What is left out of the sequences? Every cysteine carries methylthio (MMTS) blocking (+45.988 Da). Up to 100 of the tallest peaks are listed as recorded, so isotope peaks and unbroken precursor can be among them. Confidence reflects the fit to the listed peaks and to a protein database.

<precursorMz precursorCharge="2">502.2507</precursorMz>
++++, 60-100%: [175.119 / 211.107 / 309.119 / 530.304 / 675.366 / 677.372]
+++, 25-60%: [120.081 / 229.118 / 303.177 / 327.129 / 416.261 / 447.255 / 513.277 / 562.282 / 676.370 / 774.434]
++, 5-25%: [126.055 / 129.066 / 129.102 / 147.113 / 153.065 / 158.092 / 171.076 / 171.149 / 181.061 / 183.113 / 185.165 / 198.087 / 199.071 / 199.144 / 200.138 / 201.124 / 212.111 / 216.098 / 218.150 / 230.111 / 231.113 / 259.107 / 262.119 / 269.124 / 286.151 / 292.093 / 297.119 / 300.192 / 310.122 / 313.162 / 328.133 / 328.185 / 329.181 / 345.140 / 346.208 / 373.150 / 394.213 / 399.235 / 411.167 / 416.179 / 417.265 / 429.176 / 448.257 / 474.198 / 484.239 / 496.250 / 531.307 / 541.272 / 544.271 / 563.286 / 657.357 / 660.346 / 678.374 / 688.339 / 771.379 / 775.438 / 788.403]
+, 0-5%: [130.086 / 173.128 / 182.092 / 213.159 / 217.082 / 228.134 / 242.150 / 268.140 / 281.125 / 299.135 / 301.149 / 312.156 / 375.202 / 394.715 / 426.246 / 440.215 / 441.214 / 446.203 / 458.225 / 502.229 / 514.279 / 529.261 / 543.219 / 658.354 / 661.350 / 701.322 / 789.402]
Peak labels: F immonium = 120.08 | y1-NH3 = 158.09 | a2 = 171.08 | y1 = 175.12 | b2-H2O = 181.06 | int. SQ-H2O = 198.09 | b2 = 199.07 | int. NL-CO = 200.14 | int. SQ = 216.10 | int. NL = 228.13 | int. LQ = 242.15 | int. FN = 262.12 | y2-NH3 = 286.15 | a3 = 299.14 | y2 = 303.18 | b3-H2O = 309.12 | b3-H2O+i = 310.12 | b3 = 327.13 | b3+i = 328.13 | int. FNL = 375.20 | y3-NH3 = 399.24 | y3 = 416.26 | y3+i = 417.27 | a4 = 446.20 | b4 = 474.20 | y4-NH3 = 513.28 | y4-NH3+i = 514.28 | y4 = 530.30 | y4+i = 531.31 | y5-NH3 = 660.35 | y5-NH3+i = 661.35 | y5 = 677.37 | y5+i = 678.37 | b6 = 701.32 | y6-NH3 = 788.40 | y6-NH3+i = 789.40
Candidates, best first:
1. (pyro)-QSQFNLQR (99%)
Mods: cyclisation to pyroglutamate on the N-terminus | Chemical formula: C43H66N14O14 | Calculated monoisotopic mass: 1002.4883 Da | Mass error: -1.4 ppm | Measured neutral mass: 1002.487 Da | Stretches of unproven order: Q1-S2

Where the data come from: Taxon: Marchantia polymorpha. Cleaved with trypsin. Mass spectrometer: Orbitrap Exploris 480. Fragmentation method: HCD.